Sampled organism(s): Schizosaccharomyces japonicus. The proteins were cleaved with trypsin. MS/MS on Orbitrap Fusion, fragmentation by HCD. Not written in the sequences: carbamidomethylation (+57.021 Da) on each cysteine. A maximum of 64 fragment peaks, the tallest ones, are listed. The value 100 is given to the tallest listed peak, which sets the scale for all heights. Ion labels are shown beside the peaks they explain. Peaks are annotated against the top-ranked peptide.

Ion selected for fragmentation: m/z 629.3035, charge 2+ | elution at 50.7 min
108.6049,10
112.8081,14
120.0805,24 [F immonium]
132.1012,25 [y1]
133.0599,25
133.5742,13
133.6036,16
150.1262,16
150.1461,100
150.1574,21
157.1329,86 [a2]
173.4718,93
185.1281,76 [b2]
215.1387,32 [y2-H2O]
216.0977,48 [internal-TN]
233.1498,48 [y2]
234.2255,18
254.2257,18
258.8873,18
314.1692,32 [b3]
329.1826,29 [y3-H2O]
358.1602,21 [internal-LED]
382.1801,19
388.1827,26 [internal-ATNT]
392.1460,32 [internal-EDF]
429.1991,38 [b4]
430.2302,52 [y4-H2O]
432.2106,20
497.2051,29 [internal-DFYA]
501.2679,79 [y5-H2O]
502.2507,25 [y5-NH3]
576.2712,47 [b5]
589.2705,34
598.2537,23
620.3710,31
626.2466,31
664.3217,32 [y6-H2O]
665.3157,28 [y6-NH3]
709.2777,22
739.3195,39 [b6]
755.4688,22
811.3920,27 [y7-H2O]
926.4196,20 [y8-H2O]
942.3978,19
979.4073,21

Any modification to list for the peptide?
Negative.

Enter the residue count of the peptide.
Residue count: 11.

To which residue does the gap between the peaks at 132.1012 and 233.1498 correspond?
The two peaks differ by 101.0486; this matches threonine (T), residue mass 101.0477.

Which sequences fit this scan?
ALEDFYATNTL 99%

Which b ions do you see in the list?
b2, b3, b4, b5 and b6.

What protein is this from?
Fructose-bisphosphate aldolase (SJAG_03373, B6K424), residues 367 to 377 (not unique: other genes encoding it, 1).

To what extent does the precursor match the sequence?
Against the calculated m/z of 629.3035, the error is 0.0 ppm.